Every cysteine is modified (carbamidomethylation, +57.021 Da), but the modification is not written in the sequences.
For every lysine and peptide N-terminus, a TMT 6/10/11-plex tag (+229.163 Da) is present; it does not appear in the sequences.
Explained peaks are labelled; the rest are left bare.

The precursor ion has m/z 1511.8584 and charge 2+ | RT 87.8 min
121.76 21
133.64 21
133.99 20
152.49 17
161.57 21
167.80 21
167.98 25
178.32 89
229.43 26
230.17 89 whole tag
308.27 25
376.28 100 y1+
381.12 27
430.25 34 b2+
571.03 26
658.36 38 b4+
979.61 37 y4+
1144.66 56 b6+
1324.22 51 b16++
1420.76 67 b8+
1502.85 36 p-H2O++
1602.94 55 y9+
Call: EAVEKEFEPLLNWMKDK [0.90]
Modifications: only the fixed ones | Chemical formula: C128[13C]16H228N26[15N]4O37S | Theoretical neutral mass: 3021.7021 Da | Precursor error: +0.1 ppm | Matched intensity: 62% | Protein match: Endoplasmin (HSP90B1, P14625) | Observed mass: 3021.702 Da | Stretches of unproven order: E1-A2, V3-E4, K5-E6, F7-E8, P9-W13, M14-D16

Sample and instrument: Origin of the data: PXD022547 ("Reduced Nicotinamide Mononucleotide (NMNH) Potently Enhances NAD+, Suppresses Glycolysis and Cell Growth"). The biological material was derived from Homo sapiens. Sample conditions: material: cultured cells. Digestion was done with trypsin. Tandem mass spectra were obtained on Orbitrap Fusion Lumos by means of HCD fragmentation.